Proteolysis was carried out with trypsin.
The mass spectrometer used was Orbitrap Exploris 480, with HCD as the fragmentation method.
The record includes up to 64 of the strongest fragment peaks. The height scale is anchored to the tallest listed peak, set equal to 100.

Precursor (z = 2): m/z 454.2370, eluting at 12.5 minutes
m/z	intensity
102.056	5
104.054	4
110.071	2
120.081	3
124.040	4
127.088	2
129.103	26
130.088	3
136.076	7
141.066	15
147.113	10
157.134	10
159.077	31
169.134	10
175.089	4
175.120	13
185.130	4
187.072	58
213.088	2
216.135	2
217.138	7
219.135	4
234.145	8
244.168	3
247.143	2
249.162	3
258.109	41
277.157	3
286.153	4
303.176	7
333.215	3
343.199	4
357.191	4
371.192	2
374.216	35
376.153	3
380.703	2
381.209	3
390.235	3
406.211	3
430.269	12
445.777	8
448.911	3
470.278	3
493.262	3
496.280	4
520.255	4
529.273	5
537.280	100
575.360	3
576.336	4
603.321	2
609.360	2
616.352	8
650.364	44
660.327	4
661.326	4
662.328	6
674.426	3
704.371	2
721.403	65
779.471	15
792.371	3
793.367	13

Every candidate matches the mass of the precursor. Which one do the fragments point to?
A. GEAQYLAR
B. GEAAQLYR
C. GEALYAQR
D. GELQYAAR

C.

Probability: 99%
Marked peaks: immonium E at 102.056; immonium Y at 136.076; AL-CO internal at 157.134; a2 at 159.077; y1 at 175.120; AL internal at 185.130; b2 at 187.072; LY-CO internal at 249.162; b3 at 258.109; LY internal at 277.157; y2-NH3 at 286.153; y2 at 303.176; a4 at 343.199; y3-NH3 at 357.191; b4 at 371.192; y3 at 374.216; y4-NH3 at 520.255; y4 at 537.280; y5 at 650.364; y6-NH3 at 704.371; y6 at 721.403
Apparently also in the isolation window: KGIIYVSK [z=2] - y1 at 147.113; y2 at 234.145; y3 at 333.215; y4 at 496.280; b5 at 575.360; y5 at 609.360; b6 at 674.426; y7 at 779.471